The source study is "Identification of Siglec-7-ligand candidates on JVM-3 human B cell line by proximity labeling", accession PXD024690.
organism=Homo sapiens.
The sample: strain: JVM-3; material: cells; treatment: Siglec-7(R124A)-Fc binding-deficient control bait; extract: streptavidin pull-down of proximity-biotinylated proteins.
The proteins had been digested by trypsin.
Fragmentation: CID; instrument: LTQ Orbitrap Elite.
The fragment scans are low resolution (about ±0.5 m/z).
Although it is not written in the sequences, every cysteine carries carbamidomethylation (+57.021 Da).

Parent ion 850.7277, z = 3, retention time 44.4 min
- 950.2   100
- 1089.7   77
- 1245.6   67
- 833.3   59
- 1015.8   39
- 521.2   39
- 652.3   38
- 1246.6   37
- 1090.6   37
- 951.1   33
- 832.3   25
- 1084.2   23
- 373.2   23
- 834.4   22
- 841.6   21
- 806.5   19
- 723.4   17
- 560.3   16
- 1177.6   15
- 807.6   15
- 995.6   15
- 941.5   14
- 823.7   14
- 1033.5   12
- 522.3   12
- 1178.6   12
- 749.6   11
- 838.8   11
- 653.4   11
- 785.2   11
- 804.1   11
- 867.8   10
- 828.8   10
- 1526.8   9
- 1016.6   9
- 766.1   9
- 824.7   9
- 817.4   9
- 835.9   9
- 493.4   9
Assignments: 373.2 (y3), 493.4 (a4), 521.2 (b4), 522.3 (b4 M+1), 652.3 (b5), 723.4 (y19^3), 766.1 (y20^3), 804.1 (y21^3), 817.4 (y7), 867.8 (b15^2), 950.2 (y17^2), 1015.8 (y18^2), 1033.5 (y9), 1084.2 (y19^2), 1089.7 (b19^2), 1177.6 (b10), 1178.6 (b10 M+1), 1245.6 (y11), 1246.6 (y11 M+1)
Candidate: (fo)-ILEHMPVSNQKPDTDEAEDPEK, 40%; else another sequence or form, 60%
Observed mass: 2549.161 Da